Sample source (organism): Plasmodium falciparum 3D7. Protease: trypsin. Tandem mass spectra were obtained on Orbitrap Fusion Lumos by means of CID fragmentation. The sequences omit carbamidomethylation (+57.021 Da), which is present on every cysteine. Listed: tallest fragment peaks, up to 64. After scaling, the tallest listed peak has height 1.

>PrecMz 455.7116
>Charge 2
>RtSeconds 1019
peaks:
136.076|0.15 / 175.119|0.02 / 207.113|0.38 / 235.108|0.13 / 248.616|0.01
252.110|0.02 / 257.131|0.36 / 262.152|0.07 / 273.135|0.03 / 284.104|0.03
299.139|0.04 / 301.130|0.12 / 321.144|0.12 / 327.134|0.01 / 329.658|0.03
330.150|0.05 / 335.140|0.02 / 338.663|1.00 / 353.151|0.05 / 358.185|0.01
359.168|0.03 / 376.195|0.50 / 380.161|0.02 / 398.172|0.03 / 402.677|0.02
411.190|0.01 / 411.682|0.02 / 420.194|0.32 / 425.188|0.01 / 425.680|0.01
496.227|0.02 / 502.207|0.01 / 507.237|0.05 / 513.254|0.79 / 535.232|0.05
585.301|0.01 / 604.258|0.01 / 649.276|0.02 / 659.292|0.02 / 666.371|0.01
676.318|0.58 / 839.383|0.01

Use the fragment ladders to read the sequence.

The precursor m/z of 455.7116 at charge 2+ translates to a neutral mass of 909.409 Da.

y fragments, read from the C-terminus, starting with one water and one proton (19.018):
y1 175.119: +156.101 = R
y2 262.152: +87.033 = S
y3 376.195: +114.043 = N
y4 513.254: +137.059 = H
y5 676.318: +163.064 = Y
y6 839.383: +163.065 = Y
From the last y ion to the intact peptide (MH+): 71.03 = A

The b ions, taken from the N-terminus, build up from a proton (1.007):
b2 235.108: +234.101 = a gap (could be A + Y, or F + S, or H + P, in either order)
b3 398.172: +163.064 = Y
b4 535.232: +137.060 = H
b5 649.276: +114.044 = N
From the last b ion to the whole peptide (MH+, less water): 243.13 = a gap (could be D + K, or R + S, in either order)

Record: peptide AYYHNSR, matched; mass 909.409 Da, calculated.

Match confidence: near certain
Marked peaks:
mz,ion
136.076,imm. Y
175.119,y1
207.113,a2
235.108,b2
248.616,y4-17^2
252.110,int(HN)
257.131,y4^2
262.152,y2
273.135,int(YH-28)
299.139,int(YY-28)
301.130,int(YH)
327.134,int(YY)
329.658,y5-18^2
330.150,y5-17^2
338.663,y5^2
358.185,y3-18
359.168,y3-17
376.195,y3
380.161,b3-18
398.172,b3
411.190,y6-18^2
411.682,y6-17^2
420.194,y6^2
496.227,y4-17
502.207,int(YHNS)
507.237,a4
513.254,y4
535.232,b4
649.276,b5
659.292,y5-17
676.318,y5
839.383,y6